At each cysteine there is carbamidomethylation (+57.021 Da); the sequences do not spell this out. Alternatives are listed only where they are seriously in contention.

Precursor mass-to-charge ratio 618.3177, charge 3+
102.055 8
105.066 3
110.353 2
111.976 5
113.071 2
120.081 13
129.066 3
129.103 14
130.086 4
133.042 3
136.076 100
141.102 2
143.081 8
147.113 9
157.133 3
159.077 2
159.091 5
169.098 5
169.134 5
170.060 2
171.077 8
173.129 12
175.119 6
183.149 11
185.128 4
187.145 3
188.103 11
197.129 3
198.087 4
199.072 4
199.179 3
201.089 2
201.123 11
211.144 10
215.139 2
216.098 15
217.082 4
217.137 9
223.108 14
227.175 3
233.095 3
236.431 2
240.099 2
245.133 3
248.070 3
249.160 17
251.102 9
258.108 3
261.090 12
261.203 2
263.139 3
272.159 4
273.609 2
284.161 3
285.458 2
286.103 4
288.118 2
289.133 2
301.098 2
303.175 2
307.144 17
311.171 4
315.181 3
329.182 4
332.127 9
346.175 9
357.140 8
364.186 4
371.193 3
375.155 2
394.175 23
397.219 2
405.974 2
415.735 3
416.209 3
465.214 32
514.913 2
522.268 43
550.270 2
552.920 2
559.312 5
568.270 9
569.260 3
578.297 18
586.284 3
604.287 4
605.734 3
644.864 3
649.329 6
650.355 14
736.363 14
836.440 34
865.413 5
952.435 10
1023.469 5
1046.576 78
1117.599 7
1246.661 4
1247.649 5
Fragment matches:
- y1 +K, 147.113
- y2 +C, 307.144
- y3 +S, 394.175
- y4 +A, 465.214
- y5 +I, 578.297
- y6 +A, 649.329
- y7 +S, 736.363
- y8 +E, 865.413
- y9 +S, 952.435
- y10 +A, 1023.469
- b2 +NT, 216.098
- b3 +L, 329.182
- b4 +S, 416.209
- b6 +ST, 604.287
- y1-H2O, 129.103
- y1-NH3, 130.086
- y2-H2O, 289.133
- b2-H2O, 198.087
- b2-NH3, 199.072
- b3-H2O, 311.171
- b6-H2O, 586.284
- a2, 188.103
- LAS internal, 272.159
- ASE internal, 288.118
- immonium E, 102.055
- immonium C(cam), 133.042
Suggested sequence: NTLSSTILASESAIASCK (99%)
Modifications: only the fixed ones; Elemental formula: C76H133N21O30S; Precursor mass error: +3.5 ppm; Bonds covered: 14 of 17; Protein match: M16 family peptidase (TPE_0403, S6A7Y6); Protein positions: 971-988

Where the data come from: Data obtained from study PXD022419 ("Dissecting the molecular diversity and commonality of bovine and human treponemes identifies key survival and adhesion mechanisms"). Sample conditions: organism: Treponema pedis; material: cell pellet. Digestion: trypsin. Source instrument: Q Exactive.